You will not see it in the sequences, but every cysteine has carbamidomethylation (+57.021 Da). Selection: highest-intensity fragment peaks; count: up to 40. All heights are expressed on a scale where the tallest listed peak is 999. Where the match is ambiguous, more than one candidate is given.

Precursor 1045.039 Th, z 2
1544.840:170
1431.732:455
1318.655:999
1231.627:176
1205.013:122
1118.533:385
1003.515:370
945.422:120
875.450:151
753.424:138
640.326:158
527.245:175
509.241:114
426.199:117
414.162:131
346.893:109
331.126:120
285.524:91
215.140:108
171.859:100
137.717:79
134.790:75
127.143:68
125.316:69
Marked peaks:
- 875.450: y7
- 1003.515: y9 +GA
- 1118.533: y10 +D
- 1231.627: y11 +I
- 1318.655: y12 +S
- 1431.732: y13 +L
- 1544.840: y14 +L
- 215.140: b2 +LT
- 426.199: b5-H2O
- 527.245: b6-H2O
- 640.326: b7-H2O
- 753.424: b8-H2O
- 331.126: int TDGG
Call: LTDGGTLLSIDGASYTTYLK
Conf.: 90%
Other contenders: nothing close
Molecular formula: C93H149N21O33; Intensity explained: 77%; Backbone bonds with an ion: 8 of 19; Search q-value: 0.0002; From protein: Acetyl-CoA carboxylase isoform X1 (LOC113498903, A0A7E5W2N9); Species: Trichoplusia ni; Precursor neutral mass: 2088.063 Da; Stretches of unproven order: L1-T2, D3-T6, G12-A13, S14-K20

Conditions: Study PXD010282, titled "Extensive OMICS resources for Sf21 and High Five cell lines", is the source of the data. The study covers Spodoptera frugiperda and Trichoplusia ni. Conditions of this sample: strain: High Five; material: cells; extract: tryptic peptides, high pH reversed-phase prefractionated; method: MaxQuant Andromeda peak list, HCD FTMS. The proteins underwent trypsin digestion. These are deconvoluted peaks, so an ion of higher charge, the precursor included, can appear at its 1+ m/z.